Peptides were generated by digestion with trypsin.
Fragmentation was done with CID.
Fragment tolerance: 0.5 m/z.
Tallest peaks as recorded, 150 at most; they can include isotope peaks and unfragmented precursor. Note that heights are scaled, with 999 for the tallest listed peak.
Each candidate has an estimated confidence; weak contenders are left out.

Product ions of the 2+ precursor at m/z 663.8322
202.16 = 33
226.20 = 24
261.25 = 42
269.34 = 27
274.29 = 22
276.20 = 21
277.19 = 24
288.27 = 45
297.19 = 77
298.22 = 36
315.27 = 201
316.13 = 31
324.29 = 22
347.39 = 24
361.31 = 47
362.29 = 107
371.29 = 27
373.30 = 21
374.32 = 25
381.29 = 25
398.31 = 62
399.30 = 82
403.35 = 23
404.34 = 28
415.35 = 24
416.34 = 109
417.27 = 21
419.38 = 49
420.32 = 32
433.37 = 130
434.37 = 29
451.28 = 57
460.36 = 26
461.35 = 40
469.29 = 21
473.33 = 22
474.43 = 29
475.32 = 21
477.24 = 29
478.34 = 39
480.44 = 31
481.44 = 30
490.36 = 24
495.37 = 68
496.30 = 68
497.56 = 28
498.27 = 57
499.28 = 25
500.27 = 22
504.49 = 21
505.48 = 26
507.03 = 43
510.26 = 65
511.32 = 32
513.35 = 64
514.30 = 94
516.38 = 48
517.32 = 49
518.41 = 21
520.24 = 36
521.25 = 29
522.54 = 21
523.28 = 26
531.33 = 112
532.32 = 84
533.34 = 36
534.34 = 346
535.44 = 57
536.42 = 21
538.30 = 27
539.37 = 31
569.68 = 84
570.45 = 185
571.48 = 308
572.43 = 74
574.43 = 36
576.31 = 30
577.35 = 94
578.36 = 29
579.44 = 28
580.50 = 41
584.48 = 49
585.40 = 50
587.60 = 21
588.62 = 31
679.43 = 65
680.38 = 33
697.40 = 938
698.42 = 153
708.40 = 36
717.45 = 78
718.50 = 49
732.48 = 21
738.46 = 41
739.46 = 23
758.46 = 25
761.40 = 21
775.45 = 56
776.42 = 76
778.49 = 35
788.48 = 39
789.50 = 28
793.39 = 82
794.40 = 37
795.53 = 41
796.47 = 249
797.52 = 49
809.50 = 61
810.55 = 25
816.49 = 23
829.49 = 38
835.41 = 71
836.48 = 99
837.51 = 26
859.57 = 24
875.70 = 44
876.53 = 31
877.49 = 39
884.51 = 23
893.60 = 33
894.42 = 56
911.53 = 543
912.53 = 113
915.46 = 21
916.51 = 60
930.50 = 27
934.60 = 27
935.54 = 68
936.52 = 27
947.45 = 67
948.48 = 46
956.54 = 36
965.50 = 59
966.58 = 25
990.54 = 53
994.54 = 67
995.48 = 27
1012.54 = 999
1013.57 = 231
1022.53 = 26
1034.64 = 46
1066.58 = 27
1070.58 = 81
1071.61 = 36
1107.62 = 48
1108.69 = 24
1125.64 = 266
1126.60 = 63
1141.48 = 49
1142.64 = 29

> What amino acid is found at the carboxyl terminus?
Lysine, K.

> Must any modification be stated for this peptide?
Modifications to report: none.

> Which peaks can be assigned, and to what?
261.25 [y2] | 362.29 [y3] | 433.37 [y4] | 534.34 [y5] | 697.40 [y6] | 796.47 [y7] | 911.53 [y8] | 1012.54 [y9] | 1125.64 [y10] | 202.16 [b2] | 315.27 [b3] | 416.34 [b4] | 531.33 [b5] | 793.39 [b7] | 965.50 [b9] | 1066.58 [b10] | 516.38 [y5-H2O] | 679.43 [y6-H2O] | 778.49 [y7-H2O] | 994.54 [y9-H2O] | 1107.62 [y10-H2O] | 297.19 [b3-H2O] | 398.31 [b4-H2O] | 399.30 [b4-NH3] | 513.35 [b5-H2O] | 514.30 [b5-NH3] | 775.45 [b7-H2O] | 776.42 [b7-NH3] | 877.49 [b8-NH3] | 417.27 [b4 M+1] | 434.37 [y4 M+1] | 535.44 [y5 M+1] | 698.42 [y6 M+1] | 794.40 [b7 M+1] | 797.52 [y7 M+1] | 912.53 [y8 M+1] | 966.58 [b9 M+1] | 1013.57 [y9 M+1] | 1126.60 [y10 M+1]

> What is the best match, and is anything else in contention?
NSLTDVYTATNK
Est. probability: 99%

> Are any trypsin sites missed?
No.

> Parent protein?
Uncharacterized protein (B9G79_00800, A0A1Z3N400, Bdellovibrio bacteriovorus), residues 157 to 168.

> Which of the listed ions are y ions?
y2, y3, y4, y5, y6, y7, y8, y9 and y10.